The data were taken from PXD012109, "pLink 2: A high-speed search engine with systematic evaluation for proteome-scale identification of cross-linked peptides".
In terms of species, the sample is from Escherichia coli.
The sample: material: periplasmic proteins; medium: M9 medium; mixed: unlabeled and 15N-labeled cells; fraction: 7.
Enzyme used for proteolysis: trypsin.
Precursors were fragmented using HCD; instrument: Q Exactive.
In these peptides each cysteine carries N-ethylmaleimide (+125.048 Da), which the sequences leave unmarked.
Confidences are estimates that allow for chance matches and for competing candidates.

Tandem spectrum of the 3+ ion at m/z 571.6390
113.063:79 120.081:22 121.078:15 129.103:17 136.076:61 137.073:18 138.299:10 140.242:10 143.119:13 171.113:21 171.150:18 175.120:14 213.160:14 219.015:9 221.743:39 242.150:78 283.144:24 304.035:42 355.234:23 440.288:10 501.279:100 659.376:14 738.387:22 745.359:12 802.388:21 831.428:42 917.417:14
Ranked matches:
  GAILVVAATDGPM(ox)PQTR, 0.90
Molecular formula: C73H125N21O24S
Intensity explained: 37%
Cleavages seen: 7 of 16
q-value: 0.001
Protein match: Elongation factor Tu (tufA, P0A6N3)
Protein positions: 101-117
Taxon: Escherichia coli
Precursor neutral mass: 1711.895 Da
Annotation:
175.120 → y1
242.150 → b3
355.234 → b4
501.279 → y4
738.387 → y7-64
745.359 → y6
802.388 → y7
917.417 → y8